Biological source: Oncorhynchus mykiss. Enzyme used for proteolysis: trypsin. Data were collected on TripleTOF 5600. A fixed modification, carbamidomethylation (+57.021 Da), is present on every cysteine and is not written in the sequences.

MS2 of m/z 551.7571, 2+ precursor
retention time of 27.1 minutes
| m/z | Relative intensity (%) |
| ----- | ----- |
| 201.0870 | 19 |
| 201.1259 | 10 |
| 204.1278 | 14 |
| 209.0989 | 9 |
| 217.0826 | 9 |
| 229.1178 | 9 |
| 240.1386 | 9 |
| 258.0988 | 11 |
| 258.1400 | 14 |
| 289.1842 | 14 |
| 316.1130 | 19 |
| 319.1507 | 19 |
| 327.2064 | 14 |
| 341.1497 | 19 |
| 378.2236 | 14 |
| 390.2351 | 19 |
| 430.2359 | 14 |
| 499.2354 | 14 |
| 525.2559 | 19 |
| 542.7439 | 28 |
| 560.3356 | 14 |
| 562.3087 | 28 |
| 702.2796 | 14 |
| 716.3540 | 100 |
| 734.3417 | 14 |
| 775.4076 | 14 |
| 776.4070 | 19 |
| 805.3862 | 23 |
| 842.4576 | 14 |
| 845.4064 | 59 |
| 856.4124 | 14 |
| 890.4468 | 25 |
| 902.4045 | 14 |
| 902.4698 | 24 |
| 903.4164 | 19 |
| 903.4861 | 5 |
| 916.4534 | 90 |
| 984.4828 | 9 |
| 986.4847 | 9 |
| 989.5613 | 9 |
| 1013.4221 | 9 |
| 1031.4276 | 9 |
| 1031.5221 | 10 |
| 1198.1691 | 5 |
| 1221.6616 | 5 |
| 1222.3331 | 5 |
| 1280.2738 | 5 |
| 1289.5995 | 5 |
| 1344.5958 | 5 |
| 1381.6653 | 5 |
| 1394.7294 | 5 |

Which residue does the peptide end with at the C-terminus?
The residue is lysine (K).

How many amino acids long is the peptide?
A total of 10 residues.

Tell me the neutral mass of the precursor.
1101.500 Da, calculated as (m/z − 1.00728) × 2.

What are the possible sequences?
ADAEYYTAAK, probability 0.99

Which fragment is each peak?
289.1842: y3, 390.2351: y4, 716.3540: y6, 845.4064: y7, 916.4534: y8, 201.1259: y2-NH3, 542.7439: p-H2O^2, 316.1130: DAE internal

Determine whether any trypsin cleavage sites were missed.
Zero.

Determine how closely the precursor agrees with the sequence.
Error in ppm: +1.6 (calculated m/z 551.7562).

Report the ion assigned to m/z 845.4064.
Peak m/z 845.4064 -> y7: the last 7 residues (EYYTAAK), charge 1+.